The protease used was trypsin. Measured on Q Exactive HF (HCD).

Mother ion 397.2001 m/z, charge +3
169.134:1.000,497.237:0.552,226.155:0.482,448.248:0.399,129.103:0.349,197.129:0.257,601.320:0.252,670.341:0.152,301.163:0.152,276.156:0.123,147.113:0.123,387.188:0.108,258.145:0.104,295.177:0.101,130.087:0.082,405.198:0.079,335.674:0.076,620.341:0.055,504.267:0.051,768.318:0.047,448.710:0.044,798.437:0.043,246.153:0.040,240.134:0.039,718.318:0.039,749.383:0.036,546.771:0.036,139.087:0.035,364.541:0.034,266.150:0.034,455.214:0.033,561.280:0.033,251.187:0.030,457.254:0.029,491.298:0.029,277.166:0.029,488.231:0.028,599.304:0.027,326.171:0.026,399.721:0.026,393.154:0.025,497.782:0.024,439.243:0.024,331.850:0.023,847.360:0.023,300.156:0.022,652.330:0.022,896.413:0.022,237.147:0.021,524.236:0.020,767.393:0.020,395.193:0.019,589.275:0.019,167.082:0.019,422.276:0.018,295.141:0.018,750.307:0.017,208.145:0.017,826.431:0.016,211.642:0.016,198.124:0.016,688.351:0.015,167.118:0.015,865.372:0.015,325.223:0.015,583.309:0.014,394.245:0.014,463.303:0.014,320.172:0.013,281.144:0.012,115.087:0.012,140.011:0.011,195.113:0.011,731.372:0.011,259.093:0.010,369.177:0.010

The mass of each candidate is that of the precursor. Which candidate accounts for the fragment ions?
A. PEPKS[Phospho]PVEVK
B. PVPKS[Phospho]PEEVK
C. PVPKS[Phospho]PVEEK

C = PVPKS[Phospho]PVEEK.

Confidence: 99%
Annotation: y1-H2O (129.10); y1-NH3 (130.09); y1 (147.11); a2 (169.13); b2 (197.13); b4^2+ (211.64); internal PK (226.16); b5-H3PO4^2+ (246.15); y2-H2O (258.15); internal EE (259.09); y2 (276.16); b5^2+ (295.14); y5^2+ (301.16); internal VPK (325.22); internal PVE (326.17); y6-H3PO4^2+ (335.67); prec-H3PO4^3+ (364.54); y3-H2O (387.19); internal PKS[Phospho] (393.15); y7-H3PO4^2+ (399.72); y3 (405.20); b4 (422.28); y8-H3PO4^2+ (448.25); y7^2+ (448.71); internal PVEE (455.21); y8-H2O^2+ (488.23); b5-H3PO4 (491.30); y8^2+ (497.24); y9-H3PO4^2+ (497.78); y4 (504.27); y9^2+ (546.77); a5 (561.28); y5-H2O (583.31); b5 (589.28); y5 (601.32); y6-H3PO4 (670.34); internal PKS[Phospho]PVE (718.32); y6-H2O (750.31); b7-H2O (767.39); y6 (768.32); y7-H3PO4 (798.44); y7 (896.41)